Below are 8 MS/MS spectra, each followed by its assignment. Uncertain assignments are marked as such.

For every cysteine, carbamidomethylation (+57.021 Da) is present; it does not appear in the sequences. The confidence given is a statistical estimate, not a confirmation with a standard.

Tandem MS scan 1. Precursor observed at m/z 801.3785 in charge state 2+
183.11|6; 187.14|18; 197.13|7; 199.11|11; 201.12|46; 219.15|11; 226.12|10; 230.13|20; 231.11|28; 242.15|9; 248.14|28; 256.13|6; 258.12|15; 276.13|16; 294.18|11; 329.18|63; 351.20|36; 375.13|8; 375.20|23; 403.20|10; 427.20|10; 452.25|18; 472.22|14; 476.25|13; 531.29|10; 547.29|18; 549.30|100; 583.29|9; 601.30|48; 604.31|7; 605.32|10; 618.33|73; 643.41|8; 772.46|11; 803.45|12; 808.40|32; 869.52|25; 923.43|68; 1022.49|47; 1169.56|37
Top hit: unknown
Neutral mass: 1600.742 Da

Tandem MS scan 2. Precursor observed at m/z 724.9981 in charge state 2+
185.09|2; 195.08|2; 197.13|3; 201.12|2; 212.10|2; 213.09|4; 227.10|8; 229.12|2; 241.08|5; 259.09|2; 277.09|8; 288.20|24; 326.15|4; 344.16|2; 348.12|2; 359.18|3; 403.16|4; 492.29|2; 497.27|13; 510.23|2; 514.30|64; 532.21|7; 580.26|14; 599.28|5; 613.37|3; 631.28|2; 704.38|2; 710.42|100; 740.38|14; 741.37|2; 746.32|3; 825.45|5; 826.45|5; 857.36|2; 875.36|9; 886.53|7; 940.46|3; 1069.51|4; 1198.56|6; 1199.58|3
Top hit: unassigned
Neutral mass: 1447.982 Da

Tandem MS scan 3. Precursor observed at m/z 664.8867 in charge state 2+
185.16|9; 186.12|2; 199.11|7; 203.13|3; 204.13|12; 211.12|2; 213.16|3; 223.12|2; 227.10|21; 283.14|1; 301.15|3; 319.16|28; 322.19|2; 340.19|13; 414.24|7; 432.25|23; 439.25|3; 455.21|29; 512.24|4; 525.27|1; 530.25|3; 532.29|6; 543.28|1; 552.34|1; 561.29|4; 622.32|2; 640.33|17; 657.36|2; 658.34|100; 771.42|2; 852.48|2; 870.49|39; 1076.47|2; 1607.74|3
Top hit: unidentified
Neutral mass: 1327.759 Da

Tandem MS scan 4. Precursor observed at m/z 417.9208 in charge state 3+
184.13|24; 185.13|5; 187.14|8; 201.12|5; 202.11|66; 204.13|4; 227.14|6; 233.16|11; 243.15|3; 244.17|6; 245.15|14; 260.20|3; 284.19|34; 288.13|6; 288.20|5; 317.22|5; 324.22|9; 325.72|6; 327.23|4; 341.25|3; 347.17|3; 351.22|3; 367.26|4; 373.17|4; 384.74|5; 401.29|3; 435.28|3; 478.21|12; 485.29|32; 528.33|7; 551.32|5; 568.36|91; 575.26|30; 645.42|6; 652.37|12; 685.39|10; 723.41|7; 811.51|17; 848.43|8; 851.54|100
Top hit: no confident match
Neutral mass: 1250.741 Da

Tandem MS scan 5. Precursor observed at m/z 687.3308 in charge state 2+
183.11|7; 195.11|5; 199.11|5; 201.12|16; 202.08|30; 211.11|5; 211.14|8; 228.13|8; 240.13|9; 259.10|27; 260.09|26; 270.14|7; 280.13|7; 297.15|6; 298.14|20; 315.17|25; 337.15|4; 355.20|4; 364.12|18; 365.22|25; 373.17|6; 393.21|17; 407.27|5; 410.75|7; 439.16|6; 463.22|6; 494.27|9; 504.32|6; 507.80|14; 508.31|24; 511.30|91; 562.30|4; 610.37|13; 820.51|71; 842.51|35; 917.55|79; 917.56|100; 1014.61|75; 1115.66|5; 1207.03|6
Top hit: no reliable match
Neutral mass: 1372.647 Da

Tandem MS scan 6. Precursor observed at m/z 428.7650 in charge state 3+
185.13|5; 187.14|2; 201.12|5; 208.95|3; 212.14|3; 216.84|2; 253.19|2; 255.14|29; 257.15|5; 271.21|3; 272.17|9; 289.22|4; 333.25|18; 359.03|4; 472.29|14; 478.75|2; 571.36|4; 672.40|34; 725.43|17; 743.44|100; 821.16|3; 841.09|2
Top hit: unknown
Neutral mass: 1283.273 Da

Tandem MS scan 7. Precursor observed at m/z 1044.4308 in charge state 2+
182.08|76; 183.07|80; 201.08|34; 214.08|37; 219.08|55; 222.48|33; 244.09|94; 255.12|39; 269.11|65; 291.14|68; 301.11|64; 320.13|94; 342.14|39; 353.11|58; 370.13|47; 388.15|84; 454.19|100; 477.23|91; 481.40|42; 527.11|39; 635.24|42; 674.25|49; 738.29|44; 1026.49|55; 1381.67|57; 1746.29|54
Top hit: unknown
Neutral mass: 2086.847 Da

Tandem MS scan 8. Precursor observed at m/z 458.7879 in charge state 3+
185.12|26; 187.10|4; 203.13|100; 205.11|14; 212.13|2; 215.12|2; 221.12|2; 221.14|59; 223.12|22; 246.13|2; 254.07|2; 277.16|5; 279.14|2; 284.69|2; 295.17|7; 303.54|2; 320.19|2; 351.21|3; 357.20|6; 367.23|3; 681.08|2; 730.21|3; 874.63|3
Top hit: unassigned
Neutral mass: 1373.342 Da

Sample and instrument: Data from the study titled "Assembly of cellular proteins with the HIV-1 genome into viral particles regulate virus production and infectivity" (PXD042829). The sample was obtained from Homo sapiens. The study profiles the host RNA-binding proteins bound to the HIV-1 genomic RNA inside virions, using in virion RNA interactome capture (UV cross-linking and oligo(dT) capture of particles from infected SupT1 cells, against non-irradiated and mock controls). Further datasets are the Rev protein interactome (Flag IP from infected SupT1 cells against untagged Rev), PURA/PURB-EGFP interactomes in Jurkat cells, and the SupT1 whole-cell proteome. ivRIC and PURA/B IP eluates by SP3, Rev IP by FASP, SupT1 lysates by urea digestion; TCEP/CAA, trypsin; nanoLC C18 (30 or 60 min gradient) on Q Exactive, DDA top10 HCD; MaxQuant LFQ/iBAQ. enzyme=trypsin. The instrument in this experiment was Q Exactive. Note that fragments of known charge are reported as if singly charged.